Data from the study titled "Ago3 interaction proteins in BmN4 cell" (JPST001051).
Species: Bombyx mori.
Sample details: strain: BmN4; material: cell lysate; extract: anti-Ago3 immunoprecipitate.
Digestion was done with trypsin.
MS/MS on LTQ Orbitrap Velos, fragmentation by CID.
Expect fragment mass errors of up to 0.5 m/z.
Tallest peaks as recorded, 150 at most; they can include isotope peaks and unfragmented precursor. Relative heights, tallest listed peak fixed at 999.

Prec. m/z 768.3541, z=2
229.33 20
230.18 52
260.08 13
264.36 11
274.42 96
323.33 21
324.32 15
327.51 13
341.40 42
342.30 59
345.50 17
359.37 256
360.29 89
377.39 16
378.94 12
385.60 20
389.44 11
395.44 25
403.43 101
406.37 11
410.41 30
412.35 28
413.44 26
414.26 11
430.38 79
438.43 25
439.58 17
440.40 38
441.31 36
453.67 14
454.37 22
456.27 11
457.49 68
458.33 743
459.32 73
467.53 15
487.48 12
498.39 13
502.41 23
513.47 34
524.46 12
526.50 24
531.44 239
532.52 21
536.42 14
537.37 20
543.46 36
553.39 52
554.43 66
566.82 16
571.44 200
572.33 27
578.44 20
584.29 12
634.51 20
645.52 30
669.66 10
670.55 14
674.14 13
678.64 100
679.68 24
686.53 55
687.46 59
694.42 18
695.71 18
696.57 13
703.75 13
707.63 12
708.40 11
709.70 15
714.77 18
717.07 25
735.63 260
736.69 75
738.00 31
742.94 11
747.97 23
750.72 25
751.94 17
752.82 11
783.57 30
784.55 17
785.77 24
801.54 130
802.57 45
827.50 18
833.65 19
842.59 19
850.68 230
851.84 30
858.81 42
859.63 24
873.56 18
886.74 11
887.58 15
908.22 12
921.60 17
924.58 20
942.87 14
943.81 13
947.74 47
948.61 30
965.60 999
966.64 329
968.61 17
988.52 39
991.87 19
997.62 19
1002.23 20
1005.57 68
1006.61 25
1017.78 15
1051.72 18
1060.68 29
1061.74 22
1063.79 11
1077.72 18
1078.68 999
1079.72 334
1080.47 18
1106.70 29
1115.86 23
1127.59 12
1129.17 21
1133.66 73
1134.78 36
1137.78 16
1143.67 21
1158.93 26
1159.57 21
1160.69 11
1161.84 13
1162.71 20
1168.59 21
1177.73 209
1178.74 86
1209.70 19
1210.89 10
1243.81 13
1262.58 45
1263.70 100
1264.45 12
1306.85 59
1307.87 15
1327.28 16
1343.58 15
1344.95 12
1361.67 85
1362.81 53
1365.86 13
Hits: {"NDEVIDDGFQEVR": "confident"}
Elemental formula: C64H98N18O26; Mass error: +2.4 ppm; Bond coverage: 11 of 12; Measured neutral mass: 1534.694 Da
Fragment ions:
y2	274.42
y3	403.43
y4	531.44
y5	678.64
y6	735.63
y7	850.68
y8	965.60
y9	1078.68
y10	1177.73
y11	1306.85
b2	230.18
b3	359.37
b4	458.33
b5	571.44
b6	686.53
b7	801.54
b9	1005.57
b10	1133.66
b11	1262.58
b12	1361.67
y4-18	513.47
y9-18	1060.68
b3-18	341.40
b3-17	342.30
b4-18	440.40
b5-18	553.39
b5-17	554.43
b7-18	783.57
b9-17	988.52
a4	430.38
a5	543.46
b3 M+1	360.29
b4 M+1	459.32
y4 M+1	532.52
b5 M+1	572.33
y5 M+1	679.68
y6 M+1	736.69
b7 M+1	802.57
y7 M+1	851.84
y8 M+1	966.64
b9 M+1	1006.61
y9 M+1	1079.72
b10 M+1	1134.78
y10 M+1	1178.74
y11 M+1	1307.87
b12 M+1	1362.81